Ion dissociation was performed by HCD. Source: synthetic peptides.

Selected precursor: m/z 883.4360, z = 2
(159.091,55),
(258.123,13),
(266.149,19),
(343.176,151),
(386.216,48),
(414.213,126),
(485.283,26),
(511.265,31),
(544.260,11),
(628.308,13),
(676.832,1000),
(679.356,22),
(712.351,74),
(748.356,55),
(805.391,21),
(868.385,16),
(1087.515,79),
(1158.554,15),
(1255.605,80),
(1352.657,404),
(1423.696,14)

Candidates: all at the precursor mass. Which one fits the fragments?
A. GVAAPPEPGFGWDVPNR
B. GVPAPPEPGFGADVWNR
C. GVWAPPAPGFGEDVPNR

Candidate C, GVWAPPAPGFGEDVPNR. b and y ions with a match: 3 for A, 1 for B and 16 for C.

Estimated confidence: 99%
Fragment assignments: 386.22 y3 | 485.28 y4 | 1087.52 y10 | 544.26 y10++ | 1158.55 y11 | 1255.61 y12 | 628.31 y12++ | 1352.66 y13 | 676.83 y13++ | 1423.70 y14 | 712.35 y14++ | 805.39 y15++ | 343.18 b3 | 414.21 b4 | 511.27 b5 | 679.36 b7 | 258.12 internal WA | 266.15 internal APP | 159.09 immonium W